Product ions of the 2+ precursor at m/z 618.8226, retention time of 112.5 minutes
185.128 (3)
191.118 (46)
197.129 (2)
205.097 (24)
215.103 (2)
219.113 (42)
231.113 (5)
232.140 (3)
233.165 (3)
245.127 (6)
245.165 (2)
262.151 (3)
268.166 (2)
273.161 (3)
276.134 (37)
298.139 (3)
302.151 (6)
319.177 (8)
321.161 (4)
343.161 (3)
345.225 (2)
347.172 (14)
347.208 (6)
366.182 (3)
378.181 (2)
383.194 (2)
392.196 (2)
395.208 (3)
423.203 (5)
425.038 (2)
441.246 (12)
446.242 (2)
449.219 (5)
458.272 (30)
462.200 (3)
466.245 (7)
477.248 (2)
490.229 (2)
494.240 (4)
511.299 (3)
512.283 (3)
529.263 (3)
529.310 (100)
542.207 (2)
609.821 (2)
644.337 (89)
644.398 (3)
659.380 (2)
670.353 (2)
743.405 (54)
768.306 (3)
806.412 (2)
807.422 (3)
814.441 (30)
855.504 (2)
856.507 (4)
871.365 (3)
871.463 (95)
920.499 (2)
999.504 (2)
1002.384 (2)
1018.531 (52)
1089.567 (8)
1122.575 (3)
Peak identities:
mz,ion
191.118,a2
197.129,internal-PV
205.097,internal-FG
215.103,internal-VD
219.113,b2
245.127,y2-NH3
262.151,y2
268.166,internal-APV
276.134,internal-AFG
343.161,internal-GAVD
347.172,internal-AFGA
366.182,b3
383.194,internal-VDAP
395.208,a4
423.203,b4
441.246,y4-NH3
458.272,y4
466.245,a5
494.240,b5
511.299,y5-H2O
512.283,y5-NH3
529.310,y5
609.821,precursor-H2O++
644.337,y6
743.405,y7
814.441,y8
871.463,y9
1018.531,y10
1089.567,y11
Top hit: FAFGAVDAPVSR
Match probability: 99%
Other contenders: none found
Molecular formula: C57H85N15O16 | Theoretical neutral mass: 1235.6299 Da | Cleavages seen: 9 of 11 | Protein: Muramoyltetrapeptide carboxypeptidase, putative (CT2236, Q8KAC7) | Protein positions: 304-315 | Species: Chlorobaculum tepidum | Order not fixed by the main ion series: P9-V10, S11-R12

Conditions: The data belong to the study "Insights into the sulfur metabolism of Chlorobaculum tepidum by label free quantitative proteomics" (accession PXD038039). This sample is of Chlorobaculum tepidum TLS origin. Sample details: material: whole cell lysate; time: 40 hours post incubation. Enzyme: trypsin. Fragmentation was done with HCD.